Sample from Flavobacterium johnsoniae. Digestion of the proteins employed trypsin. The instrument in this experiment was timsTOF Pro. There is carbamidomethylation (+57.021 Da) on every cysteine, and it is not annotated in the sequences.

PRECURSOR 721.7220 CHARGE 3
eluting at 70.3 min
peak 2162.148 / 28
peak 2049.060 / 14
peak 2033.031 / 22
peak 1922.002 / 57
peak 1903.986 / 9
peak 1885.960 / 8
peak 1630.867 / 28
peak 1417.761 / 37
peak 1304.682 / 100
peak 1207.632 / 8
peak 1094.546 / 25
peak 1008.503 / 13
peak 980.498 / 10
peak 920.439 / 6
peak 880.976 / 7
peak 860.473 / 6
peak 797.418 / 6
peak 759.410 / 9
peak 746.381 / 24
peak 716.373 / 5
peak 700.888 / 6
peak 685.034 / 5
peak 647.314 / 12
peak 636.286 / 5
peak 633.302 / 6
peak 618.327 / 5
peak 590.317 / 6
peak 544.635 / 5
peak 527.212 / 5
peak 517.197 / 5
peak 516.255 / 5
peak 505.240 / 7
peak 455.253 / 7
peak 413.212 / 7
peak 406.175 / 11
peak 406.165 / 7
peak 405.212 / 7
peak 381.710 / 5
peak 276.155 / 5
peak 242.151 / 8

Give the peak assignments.
1304.682 y11, 1922.002 y16, 1417.761 y12, 1630.867 y14, 1094.546 y9, 746.381 b6, 2033.031 y17-NH3, 647.314 b5, 980.498 y8, 1903.986 y16-H2O, 242.151 b2, 1207.632 y10, 505.240 int YQNV, 405.212 b3, 276.155 y2

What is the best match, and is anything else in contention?
IQYQNVLPINSDFNKLEK
Posterior probability: 99%
Lower-ranked matches: nothing close